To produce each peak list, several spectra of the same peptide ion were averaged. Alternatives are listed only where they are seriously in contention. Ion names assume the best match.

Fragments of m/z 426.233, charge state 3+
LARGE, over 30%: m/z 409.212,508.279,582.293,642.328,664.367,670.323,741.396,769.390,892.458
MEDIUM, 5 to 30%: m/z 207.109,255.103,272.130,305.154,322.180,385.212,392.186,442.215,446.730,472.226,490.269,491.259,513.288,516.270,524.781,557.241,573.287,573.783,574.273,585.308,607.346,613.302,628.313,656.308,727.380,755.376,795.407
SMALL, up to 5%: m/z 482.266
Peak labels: {"y2 +FR": 322.180, "y3 +S": 409.212, "y4 +V": 508.279, "y5 +V": 607.346, "y6 +G": 664.367, "y7 +M": 795.407, "y8 +P": 892.458, "y8^2": 446.730, "y9^2 +R": 524.781, "y10^2 +D": 582.293, "b3 +IDR": 385.212, "b4 +P": 482.266, "b5 +M": 613.302, "b6 +G": 670.323, "b7 +V": 769.390, "y2-NH3": 305.154, "y3-NH3": 392.186, "y4-H2O": 490.269, "y9-NH3^2": 516.270, "y10-H2O^2": 573.287, "y10-NH3^2": 573.783, "a5": 585.308, "a6": 642.328, "a7": 741.396, "int. DR": 272.130, "int. RPMG": 442.215}
Hits:
1) IDRPMGVVSFR	99%
PTMs: none | Chemical formula: C56H93N17O15S | Theoretical neutral mass: 1275.6758 Da | Residues the ladder does not order: F10-R11

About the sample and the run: organism=Zea mays. Frag. method: CID.